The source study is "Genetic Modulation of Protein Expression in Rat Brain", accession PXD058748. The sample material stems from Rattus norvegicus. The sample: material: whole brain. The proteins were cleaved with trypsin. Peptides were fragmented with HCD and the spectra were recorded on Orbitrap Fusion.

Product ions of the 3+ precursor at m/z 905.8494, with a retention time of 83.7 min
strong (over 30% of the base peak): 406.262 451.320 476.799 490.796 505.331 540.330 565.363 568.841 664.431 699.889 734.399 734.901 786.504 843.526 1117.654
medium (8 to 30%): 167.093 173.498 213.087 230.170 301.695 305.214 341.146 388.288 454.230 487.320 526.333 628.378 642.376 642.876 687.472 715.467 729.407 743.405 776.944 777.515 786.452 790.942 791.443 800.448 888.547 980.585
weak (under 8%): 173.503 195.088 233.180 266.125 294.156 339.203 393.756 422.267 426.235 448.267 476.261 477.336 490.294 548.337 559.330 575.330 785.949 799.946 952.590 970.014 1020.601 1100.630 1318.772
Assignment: (+304.21)-TVPLAGHVGFDSLPDQLVNK(+304.21) (99%)
Chemical formula: C111[13C]14H201N27[15N]4O35; Calculated mass: 2714.5252 Da; Explained intensity: 83%; Cleavages seen: 17 of 19; Measured neutral mass: 2714.526 Da; Residues whose order the peaks leave open: P3-L4, D15-Q16
Annotated peaks:
* 451.320 = y1
* 565.363 = y2
* 664.431 = y3
* 777.515 = y4
* 1020.601 = y6
* 1117.654 = y7
* 559.330 = y7++
* 406.262 = b1
* 505.331 = b2
* 715.467 = b4
* 786.504 = b5
* 843.526 = b6
* 980.585 = b7
* 490.796 = b7++
* 540.330 = b8++
* 568.841 = b9++
* 642.376 = b10++
* 699.889 = b11++
* 743.405 = b12++
* 799.946 = b13++
* 970.014 = b16++
* 548.337 = y2-NH3
* 888.547 = y5-NH3
* 1100.630 = y7-NH3
* 487.320 = b2-H2O
* 734.399 = b12-H2O++
* 790.942 = b13-H2O++
* 477.336 = a2
* 687.472 = a4
* 952.590 = a7
* 167.093 = GH-CO internal
* 195.088 = GH internal
* 213.087 = PD internal
* 266.125 = AGH internal
* 294.156 = GHV internal
* 339.203 = PLAG internal
* 341.146 = PDQ internal
* 454.230 = LPDQ internal
* 476.261 = PLAGH internal
* 575.330 = PLAGHV internal
* 305.214 = intact tag
* 642.876 = b10++ isotope
* 734.901 = b12-H2O++ isotope
* 791.443 = b13-H2O++ isotope
* 800.448 = b13++ isotope